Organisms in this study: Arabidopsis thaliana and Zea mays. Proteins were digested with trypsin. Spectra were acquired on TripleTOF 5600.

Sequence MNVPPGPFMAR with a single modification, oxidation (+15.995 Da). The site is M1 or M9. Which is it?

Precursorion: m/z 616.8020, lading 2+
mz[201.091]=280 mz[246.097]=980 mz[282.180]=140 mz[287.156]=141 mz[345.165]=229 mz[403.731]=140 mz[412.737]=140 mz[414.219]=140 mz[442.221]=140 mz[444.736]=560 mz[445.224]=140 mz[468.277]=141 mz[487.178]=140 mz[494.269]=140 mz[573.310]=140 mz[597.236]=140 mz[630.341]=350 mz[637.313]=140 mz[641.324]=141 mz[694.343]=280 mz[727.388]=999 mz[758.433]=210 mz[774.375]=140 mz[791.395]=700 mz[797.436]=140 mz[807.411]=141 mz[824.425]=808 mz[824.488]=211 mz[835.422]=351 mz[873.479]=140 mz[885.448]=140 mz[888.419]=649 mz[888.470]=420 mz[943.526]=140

The modification is located at M9, i.e. MNVPPGPFM[Oxidation]AR. When tested against b2 at 246.097, y7 at 791.395 and y8 at 888.419, the placement at M9 holds and the placement at M1 does not.

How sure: very high, 99%
Peak assignments: {"637.313": "y5", "694.343": "y6 +G", "791.395": "y7 +P", "888.419": "y8 +P", "444.736": "y8++", "494.269": "y9++ +V", "246.097": "b2 +MN", "345.165": "b3 +V", "442.221": "b4 +P", "630.341": "y6-CH4SO", "774.375": "y7-NH3", "412.737": "y8-CH4SO++", "414.219": "a4"}